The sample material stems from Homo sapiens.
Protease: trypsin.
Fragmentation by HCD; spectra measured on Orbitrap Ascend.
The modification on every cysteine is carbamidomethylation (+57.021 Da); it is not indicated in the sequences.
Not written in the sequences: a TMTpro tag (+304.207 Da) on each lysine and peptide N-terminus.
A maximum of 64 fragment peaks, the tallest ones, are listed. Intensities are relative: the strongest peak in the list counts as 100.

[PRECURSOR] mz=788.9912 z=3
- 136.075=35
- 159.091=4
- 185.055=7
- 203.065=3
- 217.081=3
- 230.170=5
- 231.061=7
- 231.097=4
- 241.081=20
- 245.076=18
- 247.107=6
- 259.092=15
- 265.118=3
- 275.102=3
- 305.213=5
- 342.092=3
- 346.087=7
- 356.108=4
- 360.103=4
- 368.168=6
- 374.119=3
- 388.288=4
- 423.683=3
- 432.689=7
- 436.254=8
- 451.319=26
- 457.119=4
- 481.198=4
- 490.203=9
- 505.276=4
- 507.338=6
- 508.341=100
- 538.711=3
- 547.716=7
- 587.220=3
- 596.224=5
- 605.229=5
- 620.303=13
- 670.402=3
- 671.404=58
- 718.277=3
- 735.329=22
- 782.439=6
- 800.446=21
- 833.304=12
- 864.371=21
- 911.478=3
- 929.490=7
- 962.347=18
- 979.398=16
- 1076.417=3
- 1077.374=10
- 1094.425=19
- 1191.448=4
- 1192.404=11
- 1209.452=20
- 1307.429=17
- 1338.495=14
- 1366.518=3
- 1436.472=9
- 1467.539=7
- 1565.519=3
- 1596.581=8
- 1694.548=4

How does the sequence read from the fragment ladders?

The precursor is at m/z 788.9912, its charge is 3+, and its neutral mass is 2363.952 Da.

Take water plus a proton (19.018) as the start and read the y series from the C-terminus:
y1 451.319: +432.301 = K(+304.21)
y2 508.341: +57.022 = G
y3 671.404: +163.063 = Y
y4 800.446: +129.042 = E
y5 929.490: +129.044 = E
The last y ion falls 1435.47 short of MH+, which corresponds to a gap that this step does not resolve

The b ions, taken from the N-terminus, build up from a proton (1.007):
b1 436.254: +435.247 = M with the terminal +304.21
b(n) 718.277: +282.023 = a gap that this step does not resolve
b(n) 833.304: +115.027 = D
b(n) 962.347: +129.043 = E
b(n) 1077.374: +115.027 = D
b(n) 1192.404: +115.030 = D
b(n) 1307.429: +115.025 = D
b(n) 1436.472: +129.043 = E
b(n) 1565.519: +129.047 = E
b(n) 1694.548: +129.029 = E
From the last b ion to the whole peptide (MH+, less water): 652.40 = a gap that this step does not resolve

Sequence with mass gaps: M{282.023}DEDDDEEEYGK.

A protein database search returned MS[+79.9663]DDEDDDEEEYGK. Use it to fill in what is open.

- S[+79.9663]D: calculated 282.025, observed 282.023
Whole peptide: calculated 2363.949 Da, measured 2363.952.

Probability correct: 0.99
Marked peaks: y2 (508.341) | y3 (671.404) | immonium Y (136.075) | y1 (451.319) | b4-H3PO4 (735.329) | b5-H3PO4 (864.371) | y4 (800.446) | b8-H3PO4 (1209.452) | int(EE-H2O) (241.081) | b7-H3PO4 (1094.425) | b5 (962.347) | int(DE) (245.076) | b8 (1307.429) | b6-H3PO4 (979.398) | int(EE) (259.092) | b9-H3PO4 (1338.495) | b3-H3PO4 (620.303) | b4 (833.304) | b7 (1192.404) | b6 (1077.374) | b9 (1436.472) | b1 (436.254) | b11-H3PO4 (1596.581) | b10-H3PO4 (1467.539) | y5 (929.490) | int(DD) (231.061) | int(DDD) (346.087) | y4-H2O (782.439) | whole tag (305.213) | b11 (1694.548) | int(EE-CO) (231.097) | int(DDE) (360.103) | int(DEE-H2O) (356.108) | b2-H3PO4 (505.276) | int(DE-CO) (217.081) | int(DDE-H2O) (342.092) | b10 (1565.519) | int(DEE) (374.119) | int(DD-CO) (203.065) | b3 (718.277) | y5-H2O (911.478)